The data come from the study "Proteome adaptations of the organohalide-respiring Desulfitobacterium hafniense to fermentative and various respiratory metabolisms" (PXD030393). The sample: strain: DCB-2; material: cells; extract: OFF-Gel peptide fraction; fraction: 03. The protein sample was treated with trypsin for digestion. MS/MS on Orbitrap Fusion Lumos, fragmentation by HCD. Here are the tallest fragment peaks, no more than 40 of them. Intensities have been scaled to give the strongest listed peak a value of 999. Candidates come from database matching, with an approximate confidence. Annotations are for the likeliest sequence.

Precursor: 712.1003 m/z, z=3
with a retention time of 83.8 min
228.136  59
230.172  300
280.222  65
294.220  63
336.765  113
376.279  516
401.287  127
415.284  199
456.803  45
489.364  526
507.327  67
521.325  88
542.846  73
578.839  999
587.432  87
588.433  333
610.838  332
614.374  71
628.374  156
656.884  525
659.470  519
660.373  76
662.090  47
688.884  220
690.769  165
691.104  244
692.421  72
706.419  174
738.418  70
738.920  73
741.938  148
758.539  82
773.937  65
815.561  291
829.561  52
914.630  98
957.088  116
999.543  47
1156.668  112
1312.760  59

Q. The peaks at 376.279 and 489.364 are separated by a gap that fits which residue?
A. The difference is 113.085, which corresponds to leucine or isoleucine (L/I), residue mass 113.084.

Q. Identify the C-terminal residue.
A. Lysine (K)

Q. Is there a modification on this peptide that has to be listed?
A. Yes, it bears a TMT 6/10/11-plex tag on the N-terminus, a TMT 6/10/11-plex tag on K1, oxidation on M4 and a TMT 6/10/11-plex tag on K13.

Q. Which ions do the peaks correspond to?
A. 489.364 = y2 | 659.470 = y4 | 376.279 = y1 | 588.433 = y3 | 610.838 = b6 2+ | 230.172 = whole tag | 815.561 = y6 | 691.104 = p-CH4SO 3+ M+1 | 688.884 = b8 2+ | 415.284 = b3 2+ | 690.769 = p-CH4SO 3+ | 1156.668 = b6-CH4SO | 914.630 = y7 | 587.432 = b1 | 758.539 = y5 | 660.373 = b7 2+ | 738.920 = b9 2+ M+1 | 738.418 = b9 2+ | 773.937 = b10 2+ | 294.220 = b1 2+ | 1312.760 = b8-CH4SO | 228.136 = GVA internal | 829.561 = b3

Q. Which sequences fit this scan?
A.
1) [TMT6plex]-K[TMT6plex]IEM[Oxidation]EDVGVAVIK[TMT6plex], 0.99

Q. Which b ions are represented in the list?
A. b1, b3, b6, b7, b8, b9 and b10.

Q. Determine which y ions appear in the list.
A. y1, y2, y3, y4, y5, y6 and y7.

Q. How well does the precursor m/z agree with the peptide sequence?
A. Compared with the calculated m/z (712.0969), the error amounts to +4.8 ppm.

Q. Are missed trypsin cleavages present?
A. Missed cleavages: 1; C-terminal to K1.